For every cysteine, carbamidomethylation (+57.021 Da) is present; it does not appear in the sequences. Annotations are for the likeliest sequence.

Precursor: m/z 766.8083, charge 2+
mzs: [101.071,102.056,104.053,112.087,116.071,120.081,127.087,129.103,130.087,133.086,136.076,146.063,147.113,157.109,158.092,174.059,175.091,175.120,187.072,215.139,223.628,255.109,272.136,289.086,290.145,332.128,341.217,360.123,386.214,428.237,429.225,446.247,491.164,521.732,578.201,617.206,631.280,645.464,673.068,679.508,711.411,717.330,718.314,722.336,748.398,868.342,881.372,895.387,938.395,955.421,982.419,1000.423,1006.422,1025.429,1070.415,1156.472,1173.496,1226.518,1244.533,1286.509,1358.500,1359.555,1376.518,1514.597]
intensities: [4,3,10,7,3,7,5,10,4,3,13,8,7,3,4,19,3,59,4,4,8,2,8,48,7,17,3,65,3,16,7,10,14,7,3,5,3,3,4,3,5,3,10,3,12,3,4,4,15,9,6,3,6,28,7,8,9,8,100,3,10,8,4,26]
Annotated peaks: 175.120 [y(1) +R], 868.342 [y(7)], 1359.555 [y(12)], 174.059 [b(1) +(ac)-M], 881.372 [b(8)], 1358.500 [b(12)], 157.109 [y(1)-H2O], 158.092 [y(1)-NH3], 146.063 [a(1)], 102.056 [immonium E], 104.053 [immonium M], 112.087 [immonium R-NH3], 120.081 [immonium F]
Peptide call: (ac)-MSGLSFSEMEGCR
Confidence: 80%
Other candidates: -

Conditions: Species of origin: Homo sapiens. Recorded for this sample: strain: HCT116 RAD21-mAID-mClover OsTIR1; material: chromatin-bound protein immunoprecipitate. The peptides come from proteins digested with trypsin. Measured on Q Exactive. Fragments with a clear isotope pattern were recalculated as singly charged ions.